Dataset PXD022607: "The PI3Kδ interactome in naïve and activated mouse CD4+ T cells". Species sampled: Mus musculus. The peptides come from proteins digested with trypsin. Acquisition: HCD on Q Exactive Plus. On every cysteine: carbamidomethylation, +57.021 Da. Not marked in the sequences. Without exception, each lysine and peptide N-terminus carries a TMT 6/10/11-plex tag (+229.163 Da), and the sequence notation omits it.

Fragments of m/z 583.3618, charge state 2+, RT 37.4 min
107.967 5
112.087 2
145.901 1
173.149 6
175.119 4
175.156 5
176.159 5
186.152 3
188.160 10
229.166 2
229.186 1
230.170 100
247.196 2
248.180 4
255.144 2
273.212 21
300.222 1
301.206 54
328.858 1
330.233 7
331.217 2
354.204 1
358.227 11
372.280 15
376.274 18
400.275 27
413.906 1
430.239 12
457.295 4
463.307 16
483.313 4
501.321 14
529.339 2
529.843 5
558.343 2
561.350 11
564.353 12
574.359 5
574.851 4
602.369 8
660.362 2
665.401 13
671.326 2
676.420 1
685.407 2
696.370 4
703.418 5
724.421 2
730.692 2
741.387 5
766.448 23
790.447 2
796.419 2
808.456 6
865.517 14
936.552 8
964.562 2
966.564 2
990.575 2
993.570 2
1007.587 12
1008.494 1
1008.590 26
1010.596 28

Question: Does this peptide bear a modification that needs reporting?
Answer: None.

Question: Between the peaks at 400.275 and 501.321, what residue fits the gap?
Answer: A difference of 101.046 is observed; it matches threonine (T), residue mass 101.048.

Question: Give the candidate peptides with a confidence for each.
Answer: AVTTTSK (99%)

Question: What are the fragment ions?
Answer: 376.27 is y1, 463.31 is y2, 564.35 is y3, 665.40 is y4, 766.45 is y5, 865.52 is y6, 301.21 is b1, 400.28 is b2, 501.32 is b3, 602.37 is b4, 703.42 is b5, 790.45 is b6, 483.31 is b3-H2O, 685.41 is b5-H2O, 273.21 is a1, 372.28 is a2, 574.36 is p-H2O²⁺, 574.85 is p-NH3²⁺, 230.17 is tag ion

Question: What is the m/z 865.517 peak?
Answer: m/z 865.517 = y6; the last 6 residues (VTTTSK), charge 1+.

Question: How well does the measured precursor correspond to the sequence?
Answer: theoretical_mz=583.3633; error=-2.5 ppm.

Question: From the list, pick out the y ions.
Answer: y1, y2, y3, y4, y5 and y6.